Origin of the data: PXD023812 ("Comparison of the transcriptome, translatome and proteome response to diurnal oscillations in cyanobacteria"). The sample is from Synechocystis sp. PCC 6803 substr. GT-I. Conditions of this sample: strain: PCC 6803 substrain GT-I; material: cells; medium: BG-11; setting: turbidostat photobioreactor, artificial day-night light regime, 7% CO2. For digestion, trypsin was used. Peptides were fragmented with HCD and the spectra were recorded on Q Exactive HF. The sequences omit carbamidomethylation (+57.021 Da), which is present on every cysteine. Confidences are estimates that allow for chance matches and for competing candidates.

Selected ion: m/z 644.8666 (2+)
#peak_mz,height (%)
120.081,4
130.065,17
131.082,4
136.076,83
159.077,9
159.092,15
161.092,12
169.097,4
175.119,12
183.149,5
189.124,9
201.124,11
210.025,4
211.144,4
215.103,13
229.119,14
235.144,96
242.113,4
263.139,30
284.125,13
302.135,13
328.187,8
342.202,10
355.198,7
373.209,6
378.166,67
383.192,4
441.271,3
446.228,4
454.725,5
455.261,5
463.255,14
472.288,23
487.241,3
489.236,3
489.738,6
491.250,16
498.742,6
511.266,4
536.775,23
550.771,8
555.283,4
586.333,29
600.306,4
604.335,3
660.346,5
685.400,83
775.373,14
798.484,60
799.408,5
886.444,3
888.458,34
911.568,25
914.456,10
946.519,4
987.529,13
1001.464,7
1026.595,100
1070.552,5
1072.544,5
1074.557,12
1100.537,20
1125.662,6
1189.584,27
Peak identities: 136.076 Y immonium | 175.119 y1 | 201.124 int. TV | 215.103 int. VD | 229.119 int. DL | 235.144 a2 | 263.139 b2 | 328.187 int. VDL | 342.202 int. DLI | 378.166 b3 | 441.271 int. VDLI | 455.261 y4-17 | 463.255 a4 | 472.288 y4 | 491.250 b4 | 586.333 y5 | 604.335 b5 | 685.400 y6 | 798.484 y7 | 911.568 y8 | 1026.595 y9 | 1125.662 y10
Proposed sequence: YVDLIVNPTVR - almost certain, 99%
Modifications: none | Error: -0.0 ppm | Matched intensity: 66% | Bonds covered: 8 of 10 | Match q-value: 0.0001 | Protein match: Lysine--tRNA ligase (lysS, P73443) | Protein positions: 171-181 | Protein's organism: Synechocystis sp. | Observed mass: 1287.719 Da | Residues the ladder does not order: P8-V10